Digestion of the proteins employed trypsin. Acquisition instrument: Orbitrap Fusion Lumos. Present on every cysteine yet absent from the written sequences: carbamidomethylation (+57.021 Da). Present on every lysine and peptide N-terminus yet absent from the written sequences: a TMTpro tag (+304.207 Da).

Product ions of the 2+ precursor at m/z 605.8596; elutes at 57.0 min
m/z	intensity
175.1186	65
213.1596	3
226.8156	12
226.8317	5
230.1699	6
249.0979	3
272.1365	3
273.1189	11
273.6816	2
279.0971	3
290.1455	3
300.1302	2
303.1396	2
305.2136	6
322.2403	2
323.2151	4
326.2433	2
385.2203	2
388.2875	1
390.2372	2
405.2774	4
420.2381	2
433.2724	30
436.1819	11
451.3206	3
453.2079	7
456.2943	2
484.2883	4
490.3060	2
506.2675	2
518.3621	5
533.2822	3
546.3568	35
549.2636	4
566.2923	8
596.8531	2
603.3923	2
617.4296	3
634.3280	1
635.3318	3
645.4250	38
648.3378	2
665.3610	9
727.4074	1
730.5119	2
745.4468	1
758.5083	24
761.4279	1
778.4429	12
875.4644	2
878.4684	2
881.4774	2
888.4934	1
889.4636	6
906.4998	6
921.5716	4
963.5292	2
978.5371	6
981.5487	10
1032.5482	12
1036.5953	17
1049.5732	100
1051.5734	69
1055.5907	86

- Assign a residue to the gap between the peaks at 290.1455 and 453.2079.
  The gap amounts to 163.0624; the matching residue is tyrosine (Y) at residue mass 163.0633.

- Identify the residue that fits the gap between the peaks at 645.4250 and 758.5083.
  Gap 113.0833: leucine or isoleucine (L/I), residue mass 113.0841.

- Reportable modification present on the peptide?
  The answer is no.

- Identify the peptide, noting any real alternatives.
  QIVLYDR, very strong

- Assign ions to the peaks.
  175.1186 (y1); 213.1596 (IV internal); 272.1365 (y2-H2O); 273.1189 (y2-NH3); 279.0971 (YD internal); 290.1455 (y2); 305.2136 (whole tag); 326.2433 (IVL internal); 405.2774 (a1); 433.2724 (b1); 436.1819 (y3-NH3); 453.2079 (y3); 518.3621 (a2); 546.3568 (b2); 549.2636 (y4-NH3); 566.2923 (y4); 596.8531 (parent-H2O^2+); 617.4296 (a3); 645.4250 (b3); 648.3378 (y5-NH3); 665.3610 (y5); 730.5119 (a4); 758.5083 (b4); 778.4429 (y6); 921.5716 (b5); 1036.5953 (b6)

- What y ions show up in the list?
  y1, y2, y3, y4, y5 and y6.

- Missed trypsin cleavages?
  It has none.